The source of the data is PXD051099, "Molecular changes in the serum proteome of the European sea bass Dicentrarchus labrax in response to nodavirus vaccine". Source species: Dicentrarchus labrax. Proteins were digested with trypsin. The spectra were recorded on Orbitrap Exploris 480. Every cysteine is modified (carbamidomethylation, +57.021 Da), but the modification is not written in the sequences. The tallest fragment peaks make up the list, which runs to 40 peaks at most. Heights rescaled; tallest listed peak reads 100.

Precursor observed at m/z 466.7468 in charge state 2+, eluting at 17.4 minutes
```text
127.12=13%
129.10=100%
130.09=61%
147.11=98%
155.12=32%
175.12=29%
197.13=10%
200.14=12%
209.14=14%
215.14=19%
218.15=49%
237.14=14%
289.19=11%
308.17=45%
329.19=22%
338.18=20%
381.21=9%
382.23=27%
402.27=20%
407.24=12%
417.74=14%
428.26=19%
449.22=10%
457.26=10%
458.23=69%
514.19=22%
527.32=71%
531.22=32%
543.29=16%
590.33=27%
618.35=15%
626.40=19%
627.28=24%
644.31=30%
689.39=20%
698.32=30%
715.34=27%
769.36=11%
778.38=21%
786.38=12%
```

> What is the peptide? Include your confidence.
{"[+26.0157]-KCTDLAAK": 0.90}

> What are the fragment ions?
y1 at 147.11, y2 at 218.15, y3 at 289.19, y4 at 402.27, y6 at 618.35, y7 at 778.38, b1 at 155.12, b4 at 531.22, b5 at 644.31, b6 at 715.34, b7 at 786.38, y1-18 at 129.10, y1-17 at 130.09, y2-18 at 200.14, b4-17 at 514.19, b5-17 at 627.28, b6-17 at 698.32, b7-17 at 769.36, a1 at 127.12, precursor-17^2 at 458.23

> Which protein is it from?
Serotransferrin (A0A8C4EL87), residues 87 to 94 (not unique: other genes encoding it, 4).